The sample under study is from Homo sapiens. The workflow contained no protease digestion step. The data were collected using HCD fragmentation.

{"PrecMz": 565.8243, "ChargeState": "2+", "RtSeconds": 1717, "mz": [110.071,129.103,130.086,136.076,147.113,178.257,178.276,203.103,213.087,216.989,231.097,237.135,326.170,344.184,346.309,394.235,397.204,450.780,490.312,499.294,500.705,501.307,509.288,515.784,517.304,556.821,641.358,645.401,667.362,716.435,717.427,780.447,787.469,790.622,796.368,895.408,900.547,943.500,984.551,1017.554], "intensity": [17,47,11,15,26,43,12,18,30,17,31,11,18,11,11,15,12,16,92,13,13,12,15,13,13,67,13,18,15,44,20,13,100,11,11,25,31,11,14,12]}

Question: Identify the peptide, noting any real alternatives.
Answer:
- ETIAAKQIEK (prob. 99%)

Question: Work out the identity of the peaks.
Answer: 787.469 [y(7)] | 556.821 [prec-H2O(2+)] | 129.103 [y(1)-H2O] | 716.435 [y(6)] | 231.097 [b(2)] | 900.547 [y(8)] | 213.087 [b(2)-H2O] | 147.113 [y(1)] | 203.103 [a(2)] | 326.170 [b(3)-H2O] | 645.401 [y(5)] | 450.780 [y(8)(2+)] | 394.235 [y(7)(2+)] | 984.551 [b(9)] | 499.294 [y(4)-H2O] | 517.304 [y(4)] | 501.307 [y(9)(2+)] | 397.204 [b(4)-H2O] | 344.184 [b(3)] | 130.086 [y(1)-NH3]

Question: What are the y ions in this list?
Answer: y1, y4, y5, y6, y7, y8 and y9.

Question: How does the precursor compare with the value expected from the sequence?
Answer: With a calculated m/z of 565.8244, the error comes to -0.2 ppm.

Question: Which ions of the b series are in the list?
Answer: b2, b3 and b9.

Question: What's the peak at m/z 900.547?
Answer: m/z 900.547 represents y(8), namely the last 8 residues (IAAKQIEK), charge 1+.